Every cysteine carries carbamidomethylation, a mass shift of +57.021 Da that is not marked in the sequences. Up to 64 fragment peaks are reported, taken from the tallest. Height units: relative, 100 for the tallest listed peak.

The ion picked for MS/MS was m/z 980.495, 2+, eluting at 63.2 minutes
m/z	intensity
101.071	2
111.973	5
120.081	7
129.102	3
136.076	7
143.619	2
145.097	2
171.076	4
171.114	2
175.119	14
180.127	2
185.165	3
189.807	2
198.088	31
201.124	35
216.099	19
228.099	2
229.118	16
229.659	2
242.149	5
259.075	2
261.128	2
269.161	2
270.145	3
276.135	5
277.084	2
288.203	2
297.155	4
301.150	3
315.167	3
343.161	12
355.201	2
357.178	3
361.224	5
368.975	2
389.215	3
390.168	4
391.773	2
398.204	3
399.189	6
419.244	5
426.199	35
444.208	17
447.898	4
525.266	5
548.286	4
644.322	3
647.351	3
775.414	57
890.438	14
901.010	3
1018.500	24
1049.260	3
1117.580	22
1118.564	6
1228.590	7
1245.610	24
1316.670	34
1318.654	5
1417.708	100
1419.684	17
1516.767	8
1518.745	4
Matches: {"DINTVTAQVQDGAVEMLR": "very high, 99%"}
Monoisotopic mass: 1958.9731 Da
Source protein: Methyl-accepting chemotaxis protein (TPE_1170, S5ZU28)
Position in protein: 600-617
Observed mass: 1958.975 Da
Order taken from the database: D1-I2, G12-A13
Fragment assignments:
y1: 175.12
y2: 288.20
y3: 419.24
y4: 548.29
y5: 647.35
y7: 775.41
y8: 890.44
y9: 1018.50
y10: 1117.58
y11: 1245.61
y12: 1316.67
y13: 1417.71
y14: 1516.77
b2: 229.12
b3: 343.16
b4: 444.21
b6: 644.32
y11-NH3: 1228.59
b4-H2O: 426.20
b5-H2O: 525.27
a2: 201.12
a3: 315.17
AV internal: 171.11
NT-H2O internal: 198.09
NT internal: 216.10
TAQ internal: 301.15
GAVE internal: 357.18
imm. Q: 101.07

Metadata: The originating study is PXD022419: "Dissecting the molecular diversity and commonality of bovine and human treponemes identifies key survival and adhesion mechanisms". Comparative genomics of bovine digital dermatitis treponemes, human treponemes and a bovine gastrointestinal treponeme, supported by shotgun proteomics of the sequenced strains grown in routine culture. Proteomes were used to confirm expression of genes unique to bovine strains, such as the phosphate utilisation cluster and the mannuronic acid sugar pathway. Sample details: organism: Treponema pedis; material: cell pellet. The enzyme used for digestion was trypsin. The mass spectrometer used for acquisition was Q Exactive.